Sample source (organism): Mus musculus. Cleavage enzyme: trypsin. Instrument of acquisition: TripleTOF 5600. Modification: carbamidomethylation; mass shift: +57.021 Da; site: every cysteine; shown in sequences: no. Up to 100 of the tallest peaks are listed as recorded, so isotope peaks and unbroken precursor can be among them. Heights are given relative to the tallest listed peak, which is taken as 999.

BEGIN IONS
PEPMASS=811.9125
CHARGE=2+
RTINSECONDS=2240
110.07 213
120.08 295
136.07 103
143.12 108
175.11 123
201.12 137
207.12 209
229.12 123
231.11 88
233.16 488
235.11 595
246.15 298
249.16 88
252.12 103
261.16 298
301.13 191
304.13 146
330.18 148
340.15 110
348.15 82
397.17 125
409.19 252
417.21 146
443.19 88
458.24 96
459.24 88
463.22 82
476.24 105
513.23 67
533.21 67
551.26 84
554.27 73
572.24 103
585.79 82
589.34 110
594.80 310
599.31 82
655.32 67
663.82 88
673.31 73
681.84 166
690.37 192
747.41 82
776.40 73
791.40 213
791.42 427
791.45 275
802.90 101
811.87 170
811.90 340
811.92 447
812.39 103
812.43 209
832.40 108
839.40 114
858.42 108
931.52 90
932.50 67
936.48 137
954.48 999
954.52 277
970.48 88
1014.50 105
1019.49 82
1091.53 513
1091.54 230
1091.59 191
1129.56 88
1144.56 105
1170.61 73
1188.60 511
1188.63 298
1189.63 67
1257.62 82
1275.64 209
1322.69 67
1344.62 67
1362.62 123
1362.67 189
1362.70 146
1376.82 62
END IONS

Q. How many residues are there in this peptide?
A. A total of 14 residues.

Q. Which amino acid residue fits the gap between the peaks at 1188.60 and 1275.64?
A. The observed gap, 87.04, agrees with the residue mass of serine (S), 87.03.

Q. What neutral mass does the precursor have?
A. The neutral mass is 1621.810 Da, from (m/z − 1.00728) × 2.

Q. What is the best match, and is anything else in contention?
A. FLSSPHYTTLTEAR - confident

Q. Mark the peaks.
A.
- imm(H), 110.07
- imm(F), 120.08
- imm(Y), 136.07
- internal LS, 201.12
- y2-NH3, 229.12
- a2, 233.16
- y2, 246.15
- b2, 261.16
- b3-H2O, 330.18
- internal SSPH, 409.19
- b4-H2O, 417.21
- y4-H2O, 458.24
- y4, 476.24
- y10-H2O++, 585.79
- y5, 589.34
- y10++, 594.80
- y12-NH3++, 673.31
- y12++, 681.84
- y6, 690.37
- y7, 791.42
- prec-H2O++, 802.90
- b7, 832.40
- y8-H2O, 936.48
- y8, 954.48
- y9, 1091.54
- b10-H2O, 1129.56
- y10-H2O, 1170.61
- y10, 1188.60
- y11-H2O, 1257.62
- y11, 1275.64
- y12, 1362.67

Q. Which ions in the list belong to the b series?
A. b2 and b7.

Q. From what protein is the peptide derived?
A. Alpha-mannosidase 2 (Man2a1, P27046), residues 546 to 559.